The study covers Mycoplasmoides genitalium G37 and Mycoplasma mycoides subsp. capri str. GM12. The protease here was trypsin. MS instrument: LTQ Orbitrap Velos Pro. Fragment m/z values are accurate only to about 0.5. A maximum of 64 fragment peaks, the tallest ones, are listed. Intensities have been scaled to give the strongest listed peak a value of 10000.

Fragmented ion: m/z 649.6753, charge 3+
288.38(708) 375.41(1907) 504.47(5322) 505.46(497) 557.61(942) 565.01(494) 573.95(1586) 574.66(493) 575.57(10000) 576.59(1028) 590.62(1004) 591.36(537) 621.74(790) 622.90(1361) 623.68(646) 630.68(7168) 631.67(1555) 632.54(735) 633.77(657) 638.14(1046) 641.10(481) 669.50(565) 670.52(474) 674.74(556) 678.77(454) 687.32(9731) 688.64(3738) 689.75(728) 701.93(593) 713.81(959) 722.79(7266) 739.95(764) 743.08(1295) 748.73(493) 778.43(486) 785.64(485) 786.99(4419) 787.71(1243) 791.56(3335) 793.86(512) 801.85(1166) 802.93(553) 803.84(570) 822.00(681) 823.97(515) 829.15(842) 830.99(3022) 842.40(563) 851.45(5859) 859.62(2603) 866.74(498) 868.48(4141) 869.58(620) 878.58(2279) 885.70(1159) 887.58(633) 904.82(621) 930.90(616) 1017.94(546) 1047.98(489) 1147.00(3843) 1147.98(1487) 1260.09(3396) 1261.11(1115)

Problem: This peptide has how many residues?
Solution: The peptide has 17 residues.

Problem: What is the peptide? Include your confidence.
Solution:
* VISENMETLELLAESLR: confident

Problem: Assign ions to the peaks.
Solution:
y(5): 575.57
b(12)++: 687.32
b(13)++: 722.79
b(11)++: 630.68
y(4): 504.47
b(14)++: 786.99
y(6): 688.64
y(3): 375.41
b(10)++: 573.95
y(7): 801.85
y(5) isotope: 576.59
b(13)-H2O++: 713.81
y(5)-H2O: 557.61
y(6) isotope: 689.75
y(7) isotope: 802.93
y(4) isotope: 505.46
b(7)-H2O: 785.64

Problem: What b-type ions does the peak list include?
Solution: b10, b11, b12, b13 and b14.

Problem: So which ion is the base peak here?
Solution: At m/z 575.57: y(5), corresponding to the last 5 residues (AESLR), charge 1+.